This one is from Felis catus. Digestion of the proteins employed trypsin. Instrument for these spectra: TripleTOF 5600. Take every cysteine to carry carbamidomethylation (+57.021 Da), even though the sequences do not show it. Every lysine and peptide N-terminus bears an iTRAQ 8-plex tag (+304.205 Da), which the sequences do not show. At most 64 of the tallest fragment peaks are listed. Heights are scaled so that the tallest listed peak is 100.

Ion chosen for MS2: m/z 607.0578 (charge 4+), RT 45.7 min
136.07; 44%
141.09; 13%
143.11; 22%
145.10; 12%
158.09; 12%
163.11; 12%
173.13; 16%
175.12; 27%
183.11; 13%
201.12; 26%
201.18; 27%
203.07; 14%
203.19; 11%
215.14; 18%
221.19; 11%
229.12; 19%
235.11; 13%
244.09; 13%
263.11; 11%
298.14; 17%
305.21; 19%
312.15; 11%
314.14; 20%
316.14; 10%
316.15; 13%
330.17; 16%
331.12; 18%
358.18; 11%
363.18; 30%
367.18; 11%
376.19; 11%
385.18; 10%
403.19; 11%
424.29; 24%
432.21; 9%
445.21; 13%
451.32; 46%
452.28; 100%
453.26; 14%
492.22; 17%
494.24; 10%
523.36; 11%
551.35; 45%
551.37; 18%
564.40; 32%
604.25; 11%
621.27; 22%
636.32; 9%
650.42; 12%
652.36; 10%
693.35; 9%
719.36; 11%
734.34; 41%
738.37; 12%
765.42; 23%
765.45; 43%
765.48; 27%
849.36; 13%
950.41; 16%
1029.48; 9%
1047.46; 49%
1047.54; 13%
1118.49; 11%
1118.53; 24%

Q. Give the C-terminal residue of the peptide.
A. R, arginine.

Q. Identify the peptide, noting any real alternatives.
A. FVVDLSDQVAPTDIEEGMR (0.99)

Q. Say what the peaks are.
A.
452.28 → b_1
1047.46 → y_9
551.35 → b_2
765.45 → b_4
734.34 → y_6
363.18 → y_3
175.12 → y_1
1118.53 → y_10
424.29 → a_1
621.27 → y_5
314.14 → PTD internal
305.21 → whole tag
331.12 → SDQ internal
298.14 → DLS-H2O internal
492.22 → y_4
330.17 → TDI internal
950.41 → y_8
316.15 → DLS internal
650.42 → b_3
604.25 → y_5-NH3
523.36 → a_2
1029.48 → y_9-H2O

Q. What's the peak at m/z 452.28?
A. The peak at m/z 452.28 is b_1: the first residue (F), charge 1+.